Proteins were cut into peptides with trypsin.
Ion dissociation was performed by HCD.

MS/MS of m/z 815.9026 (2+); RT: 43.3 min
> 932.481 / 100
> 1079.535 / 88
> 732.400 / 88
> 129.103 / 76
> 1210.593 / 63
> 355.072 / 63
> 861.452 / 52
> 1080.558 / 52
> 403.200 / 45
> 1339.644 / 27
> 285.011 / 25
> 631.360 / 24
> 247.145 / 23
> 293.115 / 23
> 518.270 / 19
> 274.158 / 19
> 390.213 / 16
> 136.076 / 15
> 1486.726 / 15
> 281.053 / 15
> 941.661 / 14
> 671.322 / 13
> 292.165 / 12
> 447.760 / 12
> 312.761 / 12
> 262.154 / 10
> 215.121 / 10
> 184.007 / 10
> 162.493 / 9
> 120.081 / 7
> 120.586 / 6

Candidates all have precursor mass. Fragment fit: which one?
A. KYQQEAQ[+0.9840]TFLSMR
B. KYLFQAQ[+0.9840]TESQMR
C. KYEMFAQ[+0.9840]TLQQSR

Candidate C. Tally of matched b and y ions: 2 for A, 2 for B and 11 for C.

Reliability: very strong, 99%
Matched peaks:
932.48 → y8
1079.54 → y9
732.40 → y6
1210.59 → y10
861.45 → y7
403.20 → b3-H2O
1339.64 → y11
631.36 → y5
293.12 → YE internal
518.27 → y4
274.16 → b2-H2O
390.21 → y3
136.08 → imm(Y)
292.17 → b2
262.15 → y2
120.08 → imm(F)